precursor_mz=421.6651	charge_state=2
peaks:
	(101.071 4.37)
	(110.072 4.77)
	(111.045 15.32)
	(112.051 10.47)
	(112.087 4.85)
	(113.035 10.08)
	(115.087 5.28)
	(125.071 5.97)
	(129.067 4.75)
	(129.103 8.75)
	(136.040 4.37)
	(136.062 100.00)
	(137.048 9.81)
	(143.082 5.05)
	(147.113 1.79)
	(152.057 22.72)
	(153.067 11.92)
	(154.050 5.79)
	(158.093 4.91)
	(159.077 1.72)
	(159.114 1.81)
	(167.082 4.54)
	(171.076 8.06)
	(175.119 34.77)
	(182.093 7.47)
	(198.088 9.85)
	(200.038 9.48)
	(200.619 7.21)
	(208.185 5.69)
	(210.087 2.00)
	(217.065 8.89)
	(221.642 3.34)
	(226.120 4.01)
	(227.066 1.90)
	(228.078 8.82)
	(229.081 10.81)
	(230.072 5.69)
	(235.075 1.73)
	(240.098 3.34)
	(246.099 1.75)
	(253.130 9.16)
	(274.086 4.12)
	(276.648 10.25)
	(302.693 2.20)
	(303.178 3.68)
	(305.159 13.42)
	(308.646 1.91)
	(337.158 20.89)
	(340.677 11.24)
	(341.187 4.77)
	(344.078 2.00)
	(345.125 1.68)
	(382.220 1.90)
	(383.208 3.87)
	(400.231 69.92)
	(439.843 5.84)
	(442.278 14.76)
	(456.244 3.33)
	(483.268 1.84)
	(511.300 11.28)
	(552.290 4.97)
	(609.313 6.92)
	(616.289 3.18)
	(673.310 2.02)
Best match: AGS[Phospho]M[Oxidation]PQR 0.99
PTMs: phosphorylation on S3 and oxidation on M4
Explained intensity: 29%
Bonds covered: 4 of 6
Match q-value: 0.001
Protein: RNA binding protein Jsn1 (NCU06199, Q7SBC4)
Location: 199-205
Neutral mass: 841.316 Da
Interpreted peaks: 175.119 is y1; 303.178 is y2; 400.231 is y3; 129.067 is b2; 158.093 is y1-NH3; 382.220 is y3-H2O; 383.208 is y3-NH3; 483.268 is y4-CH4SO; 616.289 is y5-H3PO4; 308.646 is y5-H3PO4 2+; 673.310 is y6-H3PO4; 337.158 is y6-H3PO4 2+; 198.088 is b3-H3PO4; 345.125 is b4-H3PO4; 101.071 is a2; 112.087 is imm(R-NH3)

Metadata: Source organism: Neurospora crassa. Sample conditions: strain: FGSC 2489; genotype: wild type; medium: Vogel's salts, pre-grown on 2% sucrose; treatment: glucomannodextrins; dose: 2 mM; time: 2 minute; extract: IMAC phosphopeptide enrichment. Proteins were digested with trypsin. Which instrument? Q Exactive.